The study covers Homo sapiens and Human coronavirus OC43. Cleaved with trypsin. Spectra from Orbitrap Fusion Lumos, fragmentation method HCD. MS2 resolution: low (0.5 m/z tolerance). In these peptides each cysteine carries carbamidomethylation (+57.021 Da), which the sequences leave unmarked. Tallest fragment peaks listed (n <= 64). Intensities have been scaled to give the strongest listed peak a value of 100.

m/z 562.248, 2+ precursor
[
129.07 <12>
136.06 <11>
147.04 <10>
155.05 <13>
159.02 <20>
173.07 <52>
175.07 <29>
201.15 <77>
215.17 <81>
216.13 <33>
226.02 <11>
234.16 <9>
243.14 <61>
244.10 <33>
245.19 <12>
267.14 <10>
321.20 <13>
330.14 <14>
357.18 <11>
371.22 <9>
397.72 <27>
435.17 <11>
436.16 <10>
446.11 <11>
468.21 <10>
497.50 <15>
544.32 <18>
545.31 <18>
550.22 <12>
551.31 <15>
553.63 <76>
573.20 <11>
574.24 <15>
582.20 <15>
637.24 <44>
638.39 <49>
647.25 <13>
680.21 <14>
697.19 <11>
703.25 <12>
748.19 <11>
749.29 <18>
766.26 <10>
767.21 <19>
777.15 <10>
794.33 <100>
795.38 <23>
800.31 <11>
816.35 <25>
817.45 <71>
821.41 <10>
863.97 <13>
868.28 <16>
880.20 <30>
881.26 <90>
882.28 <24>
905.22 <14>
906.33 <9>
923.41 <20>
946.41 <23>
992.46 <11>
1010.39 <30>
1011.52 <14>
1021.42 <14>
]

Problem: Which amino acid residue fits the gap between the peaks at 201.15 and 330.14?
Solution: The spacing comes out at 128.99. That corresponds to glutamate (E), residue mass 129.04.

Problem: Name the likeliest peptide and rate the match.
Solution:
1. AEEPDNFSSK, 99%

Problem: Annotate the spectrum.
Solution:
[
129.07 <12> [y1-H2O]
136.06 <11> [?]
147.04 <10> [y1]
155.05 <13> [?]
159.02 <20> [?]
173.07 <52> [a2]
175.07 <29> [?]
201.15 <77> [b2]
215.17 <81> [?]
216.13 <33> [?]
226.02 <11> [?]
234.16 <9> [y2]
243.14 <61> [?]
244.10 <33> [?]
245.19 <12> [?]
267.14 <10> [?]
321.20 <13> [y3]
330.14 <14> [b3]
357.18 <11> [?]
371.22 <9> [?]
397.72 <27> [y7 2+]
435.17 <11> [?]
436.16 <10> [?]
446.11 <11> [?]
468.21 <10> [y4]
497.50 <15> [?]
544.32 <18> [?]
545.31 <18> [?]
550.22 <12> [?]
551.31 <15> [?]
553.63 <76> [prec-H2O 2+]
573.20 <11> [?]
574.24 <15> [?]
582.20 <15> [y5]
637.24 <44> [?]
638.39 <49> [?]
647.25 <13> [?]
680.21 <14> [?]
697.19 <11> [y6]
703.25 <12> [?]
748.19 <11> [?]
749.29 <18> [?]
766.26 <10> [?]
767.21 <19> [?]
777.15 <10> [?]
794.33 <100> [y7]
795.38 <23> [y7 isotope]
800.31 <11> [?]
816.35 <25> [?]
817.45 <71> [?]
821.41 <10> [?]
863.97 <13> [?]
868.28 <16> [?]
880.20 <30> [?]
881.26 <90> [?]
882.28 <24> [?]
905.22 <14> [?]
906.33 <9> [?]
923.41 <20> [y8]
946.41 <23> [?]
992.46 <11> [?]
1010.39 <30> [?]
1011.52 <14> [?]
1021.42 <14> [?]
]

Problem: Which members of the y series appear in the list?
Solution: y1, y2, y3, y4, y5, y6, y7 and y8.

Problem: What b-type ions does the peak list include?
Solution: b2 and b3.

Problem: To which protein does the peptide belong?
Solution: Neugrin (NGRN, Q9NPE2, Homo sapiens), residues 263 to 272.